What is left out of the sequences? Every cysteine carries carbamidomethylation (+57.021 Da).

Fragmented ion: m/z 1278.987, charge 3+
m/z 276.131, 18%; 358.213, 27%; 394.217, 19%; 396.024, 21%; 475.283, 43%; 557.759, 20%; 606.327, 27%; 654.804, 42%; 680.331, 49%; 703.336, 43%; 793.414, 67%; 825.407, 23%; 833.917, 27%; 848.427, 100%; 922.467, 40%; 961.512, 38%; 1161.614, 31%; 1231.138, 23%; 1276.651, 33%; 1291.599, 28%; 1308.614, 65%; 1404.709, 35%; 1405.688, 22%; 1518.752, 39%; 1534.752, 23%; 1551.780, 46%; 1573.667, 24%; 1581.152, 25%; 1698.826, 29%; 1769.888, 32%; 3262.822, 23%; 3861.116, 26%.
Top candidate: HAQTEIIEGTNNPIFLSSIAFFQDSLINQMTQVK
Certainty: strong
PTMs: none
Formula: C171H268N44O54S
Calculated mass: 3833.9298 Da
Protein: Inositol polyphosphate-4-phosphatase type I A (INPP4A, Q96PE3)
Location: 83-116
Organism: Homo sapiens
Order not shown by the fragments: H1-I6, G9-N12, F15-I19, S25-L26, N28-Q29, T31-K34
What each peak is: 276.131 int FQ; 358.213 int PIF; 475.283 y(4); 606.327 y(5); 654.804 b(12)²⁺; 680.331 b(6); 703.336 b(13)²⁺; 793.414 b(7); 848.427 y(7); 922.467 b(8); 961.512 y(8); 1161.614 y(10); 1276.651 y(11); 1291.599 b(12)-NH3; 1308.614 b(12); 1404.709 y(12); 1405.688 b(13); 1518.752 b(14); 1534.752 y(13)-NH3; 1551.780 y(13); 1698.826 y(14); 1769.888 y(15)

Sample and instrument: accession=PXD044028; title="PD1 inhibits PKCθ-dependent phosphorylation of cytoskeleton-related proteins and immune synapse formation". The analysed material came from Homo sapiens. Protease: trypsin.